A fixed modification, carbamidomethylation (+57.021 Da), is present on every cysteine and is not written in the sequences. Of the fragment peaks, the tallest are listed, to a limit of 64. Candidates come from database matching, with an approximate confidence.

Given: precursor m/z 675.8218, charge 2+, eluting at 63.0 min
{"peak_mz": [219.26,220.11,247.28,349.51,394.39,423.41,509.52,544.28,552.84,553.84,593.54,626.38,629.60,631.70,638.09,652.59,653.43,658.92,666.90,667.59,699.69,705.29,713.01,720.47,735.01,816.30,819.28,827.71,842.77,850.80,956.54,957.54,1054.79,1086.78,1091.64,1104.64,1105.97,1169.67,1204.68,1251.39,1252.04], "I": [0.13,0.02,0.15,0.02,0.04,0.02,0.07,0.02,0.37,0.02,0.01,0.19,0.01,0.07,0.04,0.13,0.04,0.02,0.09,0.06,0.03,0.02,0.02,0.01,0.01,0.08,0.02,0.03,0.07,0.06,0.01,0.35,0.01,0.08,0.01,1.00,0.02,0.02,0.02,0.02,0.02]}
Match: VFFDW(kyn)NDYLK [very likely]
Theoretical neutral mass: 1349.6292 Da; Share of listed intensity explained: 82%; Protein match: Serine--glyoxylate aminotransferase (AGT1, Q56YA5); Residues the ladder does not order: N6-D7
Explained peaks: 423.41 (y3) | 652.59 (y5) | 842.77 (y6) | 957.54 (y7) | 1104.64 (y8) | 552.84 (y8++) | 626.38 (y9++) | 247.28 (b2) | 394.39 (b3) | 509.52 (b4) | 699.69 (b5) | 1091.64 (b8) | 1204.68 (b9) | 1086.78 (y8-H2O) | 219.26 (a2) | 666.90 (p-H2O++) | 653.43 (y5 M+1)

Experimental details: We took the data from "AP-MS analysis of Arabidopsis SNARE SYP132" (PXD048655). Sample species: Arabidopsis thaliana. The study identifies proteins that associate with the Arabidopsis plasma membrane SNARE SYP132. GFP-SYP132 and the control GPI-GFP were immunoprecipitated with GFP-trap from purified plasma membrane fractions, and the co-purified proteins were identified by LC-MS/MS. Recorded for this sample: material: plasma membrane fraction, GFP-trap co-immunoprecipitate. Enzyme: trypsin. MS instrument: LTQ Orbitrap Elite | fragmentation: CID. Expect fragment mass errors of up to 0.5 m/z.